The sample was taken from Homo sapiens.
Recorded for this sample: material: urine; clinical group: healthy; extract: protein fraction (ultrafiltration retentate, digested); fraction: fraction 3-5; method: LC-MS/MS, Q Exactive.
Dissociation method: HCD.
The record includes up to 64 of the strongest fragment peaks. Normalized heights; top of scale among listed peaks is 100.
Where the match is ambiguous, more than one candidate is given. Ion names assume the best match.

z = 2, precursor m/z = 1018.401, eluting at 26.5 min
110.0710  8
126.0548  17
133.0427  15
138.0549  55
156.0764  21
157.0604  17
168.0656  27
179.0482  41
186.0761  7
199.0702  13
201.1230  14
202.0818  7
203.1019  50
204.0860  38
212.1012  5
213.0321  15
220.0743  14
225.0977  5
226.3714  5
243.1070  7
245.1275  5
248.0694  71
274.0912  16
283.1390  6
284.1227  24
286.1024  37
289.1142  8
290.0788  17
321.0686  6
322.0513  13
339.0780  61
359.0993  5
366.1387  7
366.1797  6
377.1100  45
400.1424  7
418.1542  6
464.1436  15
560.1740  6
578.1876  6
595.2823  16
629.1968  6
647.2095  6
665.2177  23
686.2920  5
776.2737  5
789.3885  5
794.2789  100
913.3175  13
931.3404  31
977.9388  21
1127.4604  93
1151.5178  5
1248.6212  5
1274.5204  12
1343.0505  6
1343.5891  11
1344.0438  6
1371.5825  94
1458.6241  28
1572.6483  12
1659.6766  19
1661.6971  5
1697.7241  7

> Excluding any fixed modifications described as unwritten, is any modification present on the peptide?
Yes. Mods: carbamidomethylation on C2, carbamidomethylation on C17 and carbamidomethylation on C18.

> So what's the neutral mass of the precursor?
The value is 2034.787 Da, the product of (m/z − 1.00728) and 2.

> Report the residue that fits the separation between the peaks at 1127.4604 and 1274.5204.
The spacing comes out at 147.0600. That corresponds to phenylalanine (F), residue mass 147.0684.

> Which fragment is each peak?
{"794.2789": "y7", "1371.5825": "y12", "1127.4604": "y10", "248.0694": "b2", "339.0780": "y2", "377.1100": "b3", "179.0482": "y1", "931.3404": "y8", "1458.6241": "y13", "665.2177": "b6", "1659.6766": "y15", "290.0788": "int C[Carbamidomethyl]E", "464.1436": "b4", "133.0427": "imm(C(cam))", "220.0743": "a2", "913.3175": "y8-H2O", "1572.6483": "y14", "1274.5204": "y11", "289.1142": "int SNS", "110.0710": "imm(H)", "1697.7241": "b16", "202.0818": "int SN", "647.2095": "b6-H2O", "418.1542": "int ESNS", "578.1876": "b5", "321.0686": "y2-H2O", "560.1740": "b5-H2O", "686.2920": "y12^2", "359.0993": "b3-H2O", "245.1275": "int PF", "776.2737": "y7-H2O"}

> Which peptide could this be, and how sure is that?
SC[Carbamidomethyl]ESNSPFPVHPGTAEC[Carbamidomethyl]C[Carbamidomethyl]
Match confidence: very strong
Alternative assignments: none close

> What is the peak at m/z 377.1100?
Peak m/z 377.1100 -> b3: the first 3 residues (SCE), charge 1+.

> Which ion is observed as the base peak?
The peak at m/z 794.2789 belongs to y7, i.e. the last 7 residues (PGTAECC), charge 1+.